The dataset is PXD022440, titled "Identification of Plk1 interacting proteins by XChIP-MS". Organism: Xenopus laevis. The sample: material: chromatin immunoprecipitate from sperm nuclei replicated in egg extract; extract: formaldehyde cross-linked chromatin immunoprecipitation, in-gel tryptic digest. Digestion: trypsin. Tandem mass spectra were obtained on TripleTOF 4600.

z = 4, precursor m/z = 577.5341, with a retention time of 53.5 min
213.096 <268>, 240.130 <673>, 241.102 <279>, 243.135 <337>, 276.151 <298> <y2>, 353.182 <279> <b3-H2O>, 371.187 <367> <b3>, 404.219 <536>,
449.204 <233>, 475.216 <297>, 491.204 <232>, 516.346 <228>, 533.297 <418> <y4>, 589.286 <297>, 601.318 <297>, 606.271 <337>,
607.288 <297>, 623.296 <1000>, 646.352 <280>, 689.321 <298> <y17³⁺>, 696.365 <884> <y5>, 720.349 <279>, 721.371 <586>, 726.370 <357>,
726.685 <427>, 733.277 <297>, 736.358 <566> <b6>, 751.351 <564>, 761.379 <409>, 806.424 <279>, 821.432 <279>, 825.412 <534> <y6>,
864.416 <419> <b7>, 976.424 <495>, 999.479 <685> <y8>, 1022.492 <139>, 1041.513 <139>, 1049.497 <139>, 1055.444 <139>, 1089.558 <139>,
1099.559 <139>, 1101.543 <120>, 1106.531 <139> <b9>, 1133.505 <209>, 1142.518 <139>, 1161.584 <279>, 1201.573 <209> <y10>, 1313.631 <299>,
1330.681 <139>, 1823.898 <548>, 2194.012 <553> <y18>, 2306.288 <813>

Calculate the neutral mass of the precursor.
Neutral mass: 2306.107 Da; formula: (m/z − 1.00728) × 4.

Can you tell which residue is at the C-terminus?
Residue: lysine (K).

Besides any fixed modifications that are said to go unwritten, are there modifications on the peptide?
Modifications to report: none.

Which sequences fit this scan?
#1 IQEIHDQLETTSSEYEKEK (99%)

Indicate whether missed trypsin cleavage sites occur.
The number of missed sites is 1: after K17.

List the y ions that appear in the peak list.
y2, y4, y5, y6, y8, y10, y17 and y18.

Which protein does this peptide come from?
60 kDa heat shock protein, mitochondrial (hspd1.S, Q6IP60), residues 371 to 389; the same sequence is also encoded elsewhere (other genes: 1).

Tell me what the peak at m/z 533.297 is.
The peak at m/z 533.297 belongs to y4, i.e. the last 4 residues (EKEK), charge 1+.